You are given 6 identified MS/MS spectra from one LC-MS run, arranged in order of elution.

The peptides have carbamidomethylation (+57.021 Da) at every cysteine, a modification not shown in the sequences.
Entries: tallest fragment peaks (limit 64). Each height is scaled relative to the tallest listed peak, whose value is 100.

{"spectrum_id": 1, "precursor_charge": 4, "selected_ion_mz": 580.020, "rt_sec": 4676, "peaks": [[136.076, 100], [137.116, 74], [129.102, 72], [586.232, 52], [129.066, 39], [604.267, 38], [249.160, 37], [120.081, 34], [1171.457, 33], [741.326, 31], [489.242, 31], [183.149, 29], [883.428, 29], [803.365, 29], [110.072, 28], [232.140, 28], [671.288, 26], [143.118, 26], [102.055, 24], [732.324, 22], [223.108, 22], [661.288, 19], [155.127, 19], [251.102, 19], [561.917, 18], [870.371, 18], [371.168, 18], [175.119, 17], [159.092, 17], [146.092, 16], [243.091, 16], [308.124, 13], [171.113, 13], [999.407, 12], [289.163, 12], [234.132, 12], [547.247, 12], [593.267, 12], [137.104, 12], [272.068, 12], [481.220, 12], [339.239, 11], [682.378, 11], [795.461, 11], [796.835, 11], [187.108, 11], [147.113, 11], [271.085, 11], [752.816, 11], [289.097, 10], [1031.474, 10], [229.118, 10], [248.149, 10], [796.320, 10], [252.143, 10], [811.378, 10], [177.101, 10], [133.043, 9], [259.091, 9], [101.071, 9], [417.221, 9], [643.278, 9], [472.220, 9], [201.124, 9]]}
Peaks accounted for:
Imm-Y	136.076
y10++	586.232
y5	604.267
y10	1171.457
y6	741.326
y4	489.242
Imm-H	110.072
y2	232.140
y12++	671.288
Imm-E	102.055
y7	870.371
y6++	371.168
y1	175.119
int(SYG)	308.124
y8	999.407
b2-NH3	272.068
b4-H2O	481.220
int(PLK)	339.239
b2-H2O	271.085
y13++	752.816
b2	289.097
Imm-C(cam)	133.043
a1	101.071
y4-NH3	472.220
Best hit: QCPLKVSYGIGDEEHDQEGR [very high, 99%]

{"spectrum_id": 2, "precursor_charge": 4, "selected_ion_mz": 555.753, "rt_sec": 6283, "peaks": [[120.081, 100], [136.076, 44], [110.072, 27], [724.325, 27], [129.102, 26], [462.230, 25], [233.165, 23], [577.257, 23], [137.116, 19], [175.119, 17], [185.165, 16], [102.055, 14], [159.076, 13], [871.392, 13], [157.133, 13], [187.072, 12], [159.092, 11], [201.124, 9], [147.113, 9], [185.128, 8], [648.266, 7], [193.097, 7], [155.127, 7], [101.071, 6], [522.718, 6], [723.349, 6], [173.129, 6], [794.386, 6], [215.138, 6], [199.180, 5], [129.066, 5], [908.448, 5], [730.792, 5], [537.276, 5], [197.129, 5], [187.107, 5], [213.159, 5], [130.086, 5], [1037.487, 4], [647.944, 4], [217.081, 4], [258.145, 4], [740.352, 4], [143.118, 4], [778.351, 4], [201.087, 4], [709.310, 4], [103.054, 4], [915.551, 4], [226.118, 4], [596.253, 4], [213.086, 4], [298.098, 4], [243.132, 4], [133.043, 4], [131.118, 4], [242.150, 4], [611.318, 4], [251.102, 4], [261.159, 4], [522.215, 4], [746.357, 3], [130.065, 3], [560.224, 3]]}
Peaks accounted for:
Imm-F	120.081
Imm-Y	136.076
Imm-H	110.072
y6	724.325
y4	462.230
a2	233.165
y5	577.257
y1	175.119
Imm-E	102.055
int(GT)	159.076
y7	871.392
Imm-Q	101.071
y11++	730.792
int(CH)	298.098
Imm-C(cam)	133.043
int(LQ)	242.150
b2	261.159
Best hit: FLQQDKYECHFFN(deam)GTER [high, 90%]

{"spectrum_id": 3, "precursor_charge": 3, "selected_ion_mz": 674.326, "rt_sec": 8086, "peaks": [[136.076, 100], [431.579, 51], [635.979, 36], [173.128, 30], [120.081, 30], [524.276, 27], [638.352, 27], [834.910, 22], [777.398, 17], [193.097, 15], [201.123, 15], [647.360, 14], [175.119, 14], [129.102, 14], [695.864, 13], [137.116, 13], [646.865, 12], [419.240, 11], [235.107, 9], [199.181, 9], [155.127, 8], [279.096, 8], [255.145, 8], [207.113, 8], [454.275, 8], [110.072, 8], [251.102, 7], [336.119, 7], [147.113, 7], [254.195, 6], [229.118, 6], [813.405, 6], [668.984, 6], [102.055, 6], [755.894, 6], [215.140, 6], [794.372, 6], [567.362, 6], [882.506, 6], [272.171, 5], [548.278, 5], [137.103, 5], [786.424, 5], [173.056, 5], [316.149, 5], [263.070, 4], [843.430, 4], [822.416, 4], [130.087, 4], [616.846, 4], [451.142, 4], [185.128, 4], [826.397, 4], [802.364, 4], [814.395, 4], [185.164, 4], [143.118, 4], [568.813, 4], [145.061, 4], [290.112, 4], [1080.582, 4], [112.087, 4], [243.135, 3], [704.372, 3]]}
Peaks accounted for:
Imm-Y	136.076
y15+++	635.979
Imm-F	120.081
y10-NH3++	638.352
y13-NH3++	834.910
y12-NH3++	777.398
int(VE-CO)	201.123
y5	647.360
y1	175.119
y11-NH3++	695.864
y10++	646.865
y3	419.240
int(YD)	279.096
y2-NH3	255.145
int(YD-CO)	251.102
b3	336.119
int(VE)	229.118
Imm-E	102.055
y2	272.171
y4	548.278
y6-NH3	786.424
b2	173.056
y13++	843.430
b4	451.142
a2	145.061
Imm-R-NH3	112.087
y11++	704.372
Best hit: DGYDYDGYRLRVEFPR [very high, 99%]

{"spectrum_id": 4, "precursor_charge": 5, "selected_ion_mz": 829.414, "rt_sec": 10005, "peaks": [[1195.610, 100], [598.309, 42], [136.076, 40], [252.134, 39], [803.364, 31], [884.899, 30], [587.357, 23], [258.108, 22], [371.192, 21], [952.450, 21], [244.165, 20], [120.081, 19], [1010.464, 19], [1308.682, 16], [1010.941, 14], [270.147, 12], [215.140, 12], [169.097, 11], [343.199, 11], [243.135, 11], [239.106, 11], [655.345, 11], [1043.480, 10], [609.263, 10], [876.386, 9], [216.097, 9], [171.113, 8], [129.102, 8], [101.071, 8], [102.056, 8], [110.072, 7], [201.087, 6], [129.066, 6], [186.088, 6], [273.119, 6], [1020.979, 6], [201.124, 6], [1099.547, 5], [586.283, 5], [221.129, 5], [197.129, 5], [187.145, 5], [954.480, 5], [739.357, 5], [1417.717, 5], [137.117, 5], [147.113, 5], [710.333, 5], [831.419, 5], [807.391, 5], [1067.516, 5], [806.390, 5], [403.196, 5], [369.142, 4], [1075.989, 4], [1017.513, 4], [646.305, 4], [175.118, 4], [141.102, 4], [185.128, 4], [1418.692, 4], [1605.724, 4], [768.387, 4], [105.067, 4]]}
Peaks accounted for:
y11	1195.610
y11++	598.309
Imm-Y	136.076
int(PAT-H2O)	252.134
b14++	803.364
b15++	884.899
y5	587.357
int(GAE)	258.108
int(GAEI)	371.192
y2	244.165
Imm-F	120.081
b18-H2O++	1010.464
y12	1308.682
b18-NH3++	1010.941
int(PAT)	270.147
int(TL)	215.140
int(PA)	169.097
int(EI)	243.135
b9	1043.480
int(PSGTEH)	609.263
b15-NH3++	876.386
int(SQ)	216.097
y1-H2O	129.102
Imm-Q	101.071
Imm-E	102.056
Imm-H	110.072
int(AE)	201.087
int(GA)	129.066
int(QG)	186.088
int(SQG)	273.119
int(VT)	201.124
int(PV)	197.129
int(TL-CO)	187.145
y27-H2O++	1417.717
y1	147.113
b12++	710.333
y16-NH3++	831.419
b11++	646.305
int(PA-CO)	141.102
b14	1605.724
Best hit: SSEHKVM(ox)EVTFQGEYPATLVSQGAEIIPSGTEHPVFPK [high, 90%]

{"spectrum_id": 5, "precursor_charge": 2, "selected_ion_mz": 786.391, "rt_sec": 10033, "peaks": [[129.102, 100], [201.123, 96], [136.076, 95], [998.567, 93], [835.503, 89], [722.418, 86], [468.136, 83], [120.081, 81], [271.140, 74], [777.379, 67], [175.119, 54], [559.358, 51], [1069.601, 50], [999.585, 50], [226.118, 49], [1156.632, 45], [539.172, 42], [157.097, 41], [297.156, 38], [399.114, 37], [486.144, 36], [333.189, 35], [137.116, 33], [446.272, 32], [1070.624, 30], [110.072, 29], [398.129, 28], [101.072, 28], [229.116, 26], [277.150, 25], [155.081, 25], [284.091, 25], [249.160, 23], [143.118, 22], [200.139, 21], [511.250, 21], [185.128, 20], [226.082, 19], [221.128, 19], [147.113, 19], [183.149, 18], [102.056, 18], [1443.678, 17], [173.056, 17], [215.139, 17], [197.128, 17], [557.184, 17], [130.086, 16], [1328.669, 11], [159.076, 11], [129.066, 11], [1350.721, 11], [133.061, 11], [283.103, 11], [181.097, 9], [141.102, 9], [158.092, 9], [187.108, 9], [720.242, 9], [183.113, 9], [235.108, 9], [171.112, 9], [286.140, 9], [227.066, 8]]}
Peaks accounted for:
int(LS)	201.123
Imm-Y	136.076
y8	998.567
y7	835.503
y6	722.418
precursor-H2O++	777.379
y1	175.119
y5	559.358
y9	1069.601
y10	1156.632
b4-NH3	399.114
b5-NH3	486.144
y3	333.189
y4	446.272
b4-H2O	398.129
a1	101.072
b3-NH3	284.091
b2-H2O	226.082
int(N(deam)G)	173.056
b6-NH3	557.184
int(SA)	159.076
b3-H2O	283.103
y1-NH3	158.092
b7-NH3	720.242
int(LS-H2O)	183.113
int(AY)	235.108
b2-NH3	227.066
Best hit: QN(deam)GDSAYLYLLSAR [very high, 99%]

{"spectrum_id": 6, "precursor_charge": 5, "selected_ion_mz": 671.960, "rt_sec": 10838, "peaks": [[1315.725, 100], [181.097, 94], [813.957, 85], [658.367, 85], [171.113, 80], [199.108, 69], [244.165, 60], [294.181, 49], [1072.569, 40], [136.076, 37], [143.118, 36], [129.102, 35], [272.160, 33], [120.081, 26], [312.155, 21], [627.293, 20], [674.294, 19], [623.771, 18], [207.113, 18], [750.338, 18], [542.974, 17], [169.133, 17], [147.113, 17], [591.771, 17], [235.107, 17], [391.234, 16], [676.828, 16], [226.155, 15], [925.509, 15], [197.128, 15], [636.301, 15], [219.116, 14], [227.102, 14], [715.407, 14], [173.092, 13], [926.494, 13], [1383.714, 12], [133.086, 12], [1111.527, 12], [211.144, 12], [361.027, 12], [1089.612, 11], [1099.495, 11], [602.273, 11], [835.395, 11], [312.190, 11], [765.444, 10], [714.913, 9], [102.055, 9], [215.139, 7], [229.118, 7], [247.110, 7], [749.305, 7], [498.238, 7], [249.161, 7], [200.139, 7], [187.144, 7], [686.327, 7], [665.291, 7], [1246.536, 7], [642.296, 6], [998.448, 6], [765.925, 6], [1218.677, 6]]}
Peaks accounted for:
y11	1315.725
int(TP-H2O)	181.097
y14++	813.957
y11++	658.367
b2	171.113
int(TP)	199.108
y2	244.165
int(LPT-H2O)	294.181
a2	143.118
y1-H2O	129.102
b3	272.160
Imm-F	120.081
int(PVD)	312.155
b12-H2O++	627.293
b14-H2O++	750.338
y14+++	542.974
int(PV-CO)	169.133
y1	147.113
y3	391.234
b13-H2O++	676.828
y2-H2O	226.155
int(PV)	197.128
b12++	636.301
int(VM(ox)-CO)	219.116
int(PE)	227.102
int(AT)	173.092
int(LP)	211.144
int(LPT)	312.190
y12++	714.913
Imm-E	102.055
int(TI)	215.139
int(VM(ox))	247.110
int(PVDW)	498.238
int(AK)	200.139
int(TI-CO)	187.144
y10	1218.677
Best hit: VATPVDWKDGDSVM(ox)VLPTIPEEEAKKLFPK [high, 90%]

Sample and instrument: Source organism: Homo sapiens. Conditions of this sample: material: breast tumour tissue (FFPE) spiked with super-SILAC mix. The digest was prepared with trypsin. Fragmentation: HCD.